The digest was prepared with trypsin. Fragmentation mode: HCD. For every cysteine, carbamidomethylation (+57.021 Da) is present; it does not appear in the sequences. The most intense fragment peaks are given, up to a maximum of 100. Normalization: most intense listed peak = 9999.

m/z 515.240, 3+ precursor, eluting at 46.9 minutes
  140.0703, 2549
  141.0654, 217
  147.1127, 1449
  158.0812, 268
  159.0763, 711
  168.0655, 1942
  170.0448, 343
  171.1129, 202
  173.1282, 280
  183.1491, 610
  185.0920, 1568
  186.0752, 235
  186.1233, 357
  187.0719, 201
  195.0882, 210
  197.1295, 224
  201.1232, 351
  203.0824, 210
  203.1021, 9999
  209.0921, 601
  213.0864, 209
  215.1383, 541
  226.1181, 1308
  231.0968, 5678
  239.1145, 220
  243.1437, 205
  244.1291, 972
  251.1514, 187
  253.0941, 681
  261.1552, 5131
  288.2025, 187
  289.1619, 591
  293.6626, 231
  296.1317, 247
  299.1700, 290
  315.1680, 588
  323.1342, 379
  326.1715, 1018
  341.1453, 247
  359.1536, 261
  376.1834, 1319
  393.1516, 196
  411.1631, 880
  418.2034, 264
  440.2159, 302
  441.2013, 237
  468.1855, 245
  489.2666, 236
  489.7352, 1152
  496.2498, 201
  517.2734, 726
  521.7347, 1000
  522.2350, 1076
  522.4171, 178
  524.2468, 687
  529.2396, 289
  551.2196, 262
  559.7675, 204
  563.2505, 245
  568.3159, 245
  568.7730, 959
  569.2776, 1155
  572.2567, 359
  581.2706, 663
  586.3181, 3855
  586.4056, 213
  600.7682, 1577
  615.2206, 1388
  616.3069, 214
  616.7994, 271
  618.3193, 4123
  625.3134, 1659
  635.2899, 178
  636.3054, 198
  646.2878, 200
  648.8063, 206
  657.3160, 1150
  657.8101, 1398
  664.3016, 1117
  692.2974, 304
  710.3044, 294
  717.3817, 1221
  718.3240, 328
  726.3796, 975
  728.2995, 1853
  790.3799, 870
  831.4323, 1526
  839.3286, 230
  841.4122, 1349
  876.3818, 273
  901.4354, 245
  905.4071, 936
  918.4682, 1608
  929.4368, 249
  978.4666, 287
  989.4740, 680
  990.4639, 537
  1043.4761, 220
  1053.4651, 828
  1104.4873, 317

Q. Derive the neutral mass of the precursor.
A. The m/z less the proton mass (1.00728), all multiplied by 3, is 1542.698 Da.

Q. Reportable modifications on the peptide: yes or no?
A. Yes. Present: oxidation on M9.

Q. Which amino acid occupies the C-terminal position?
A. Lysine, K.

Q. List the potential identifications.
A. TEIGTHDGM(+15.99)PLDNK (very strong, 99%)

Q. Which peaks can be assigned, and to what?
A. 147.1127: y1; 261.1552: y2; 376.1834: y3; 489.2666: y4; 586.3181: y5; 293.6626: y5++; 790.3799: y7; 905.4071: y8; 521.7347: y9++; 572.2567: y10++; 600.7682: y11++; 657.3160: y12++; 231.0968: b2; 243.1437: y2-H2O; 244.1291: y2-NH3; 359.1536: y3-NH3; 568.3159: y5-H2O; 726.3796: y7-CH4SO; 978.4666: y9-CH4SO; 489.7352: y9-CH4SO++; 563.2505: y10-H2O++; 568.7730: y11-CH4SO++; 625.3134: y12-CH4SO++; 648.8063: y12-NH3++; 213.0864: b2-H2O; 326.1715: b3-H2O; 203.1021: a2; 141.0654: GT-H2O internal; 159.0763: GT internal; 171.1129: IG internal; 239.1145: TH internal; 253.0941: HD internal; 411.1631: GTHD internal; 440.2159: PLDN internal; 522.2350: y9++ isotope; 569.2776: y11-CH4SO++ isotope